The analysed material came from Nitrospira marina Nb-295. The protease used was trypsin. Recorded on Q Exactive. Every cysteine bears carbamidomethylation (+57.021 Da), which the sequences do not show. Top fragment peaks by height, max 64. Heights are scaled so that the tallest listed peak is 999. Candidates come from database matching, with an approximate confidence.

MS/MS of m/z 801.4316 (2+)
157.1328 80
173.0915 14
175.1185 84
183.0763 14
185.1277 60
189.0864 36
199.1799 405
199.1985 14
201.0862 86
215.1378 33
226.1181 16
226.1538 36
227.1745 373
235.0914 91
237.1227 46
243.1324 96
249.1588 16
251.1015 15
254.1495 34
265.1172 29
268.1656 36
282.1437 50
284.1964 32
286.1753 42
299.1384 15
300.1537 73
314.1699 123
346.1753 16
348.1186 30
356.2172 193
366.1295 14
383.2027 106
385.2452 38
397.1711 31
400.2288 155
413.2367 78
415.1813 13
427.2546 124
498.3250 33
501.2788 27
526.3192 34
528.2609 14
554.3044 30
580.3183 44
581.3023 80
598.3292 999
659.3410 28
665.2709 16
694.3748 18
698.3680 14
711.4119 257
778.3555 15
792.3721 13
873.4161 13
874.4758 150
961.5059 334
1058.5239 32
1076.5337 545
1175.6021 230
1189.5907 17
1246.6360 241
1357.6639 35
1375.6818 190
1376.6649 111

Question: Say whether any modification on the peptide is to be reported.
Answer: No modification to report.

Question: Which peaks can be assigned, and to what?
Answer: y1 175.1185; a2 199.1799; PQ internal 226.1181; b2 227.1745; TY-CO internal 237.1227; TY internal 265.1172; LDA internal 300.1537; y3-NH3 383.2027; a4 385.2452; y3 400.2288; b4 413.2367; y4 501.2788; y5-H2O 580.3183; y5-NH3 581.3023; y5 598.3292; y6 711.4119; y7 874.4758; y12-H2O 1357.6639; y12 1375.6818

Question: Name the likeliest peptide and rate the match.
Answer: LLDAVDTYIPTPQR
Confidence: 99%
Other candidates: none close